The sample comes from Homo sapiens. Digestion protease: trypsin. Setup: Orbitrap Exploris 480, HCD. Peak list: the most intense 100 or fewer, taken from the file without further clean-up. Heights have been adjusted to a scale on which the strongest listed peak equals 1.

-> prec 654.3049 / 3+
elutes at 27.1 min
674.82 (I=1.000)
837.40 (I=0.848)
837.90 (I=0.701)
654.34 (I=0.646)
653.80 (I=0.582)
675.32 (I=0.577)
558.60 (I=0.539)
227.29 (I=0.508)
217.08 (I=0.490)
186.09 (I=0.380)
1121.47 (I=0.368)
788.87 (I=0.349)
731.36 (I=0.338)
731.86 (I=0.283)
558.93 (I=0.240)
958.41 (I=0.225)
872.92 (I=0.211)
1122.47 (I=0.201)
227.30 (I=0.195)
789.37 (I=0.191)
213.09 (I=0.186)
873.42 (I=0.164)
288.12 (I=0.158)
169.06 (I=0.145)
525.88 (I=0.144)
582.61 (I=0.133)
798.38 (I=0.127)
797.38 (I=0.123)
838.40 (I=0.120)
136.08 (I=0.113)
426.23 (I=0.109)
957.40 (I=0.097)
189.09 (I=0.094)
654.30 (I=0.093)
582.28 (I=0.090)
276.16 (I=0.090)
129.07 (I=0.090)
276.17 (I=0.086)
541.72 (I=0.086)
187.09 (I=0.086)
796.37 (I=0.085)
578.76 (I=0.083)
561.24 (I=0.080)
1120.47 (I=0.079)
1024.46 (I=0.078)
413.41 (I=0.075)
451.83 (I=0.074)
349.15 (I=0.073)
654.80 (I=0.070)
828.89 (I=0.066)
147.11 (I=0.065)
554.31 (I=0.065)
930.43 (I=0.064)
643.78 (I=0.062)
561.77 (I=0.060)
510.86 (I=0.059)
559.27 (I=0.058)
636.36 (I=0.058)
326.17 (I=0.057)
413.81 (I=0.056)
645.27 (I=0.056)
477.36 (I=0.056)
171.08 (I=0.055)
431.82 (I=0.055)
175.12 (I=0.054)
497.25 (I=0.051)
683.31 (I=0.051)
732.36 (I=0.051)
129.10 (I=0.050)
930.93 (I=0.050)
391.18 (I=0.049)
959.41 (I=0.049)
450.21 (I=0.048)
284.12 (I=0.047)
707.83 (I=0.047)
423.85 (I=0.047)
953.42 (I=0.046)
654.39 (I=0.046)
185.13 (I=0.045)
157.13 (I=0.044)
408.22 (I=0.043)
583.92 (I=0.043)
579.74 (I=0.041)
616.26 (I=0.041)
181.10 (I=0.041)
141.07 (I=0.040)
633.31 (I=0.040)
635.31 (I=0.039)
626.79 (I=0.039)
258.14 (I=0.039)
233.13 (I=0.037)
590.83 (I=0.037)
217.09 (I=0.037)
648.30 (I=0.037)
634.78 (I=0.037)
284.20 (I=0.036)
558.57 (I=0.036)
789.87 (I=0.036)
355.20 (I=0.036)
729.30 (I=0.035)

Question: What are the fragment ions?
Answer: imm(Y) (136.08); y(1) (175.12); a(2) (189.09); b(2) (217.08); int(DAP) (284.12); b(3) (288.12); int(PDL) (326.17); y(8)++ (497.25); y(14)+++ (558.60); y(14)+++ isotope (558.93); y(14)+++ 2nd isotope (559.27); y(9)++ (561.77); y(15)+++ (582.28); y(15)+++ isotope (582.61); parent-H2O+++ (648.30); parent+++ (654.30); y(11)++ (674.82); y(11)++ isotope (675.32); y(12)++ (731.36); y(12)++ isotope (731.86); y(12)++ 2nd isotope (732.36); y(13)++ (788.87); y(13)++ isotope (789.37); y(13)++ 2nd isotope (789.87); y(14)-NH3++ (828.89); y(14)++ (837.40); y(14)++ isotope (837.90); y(14)++ 2nd isotope (838.40); y(15)++ (872.92); y(15)++ isotope (873.42); y(16)++ (930.43); y(16)++ isotope (930.93)

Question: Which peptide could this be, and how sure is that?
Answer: TDAPDLPEENQAREGYR
How sure: 99%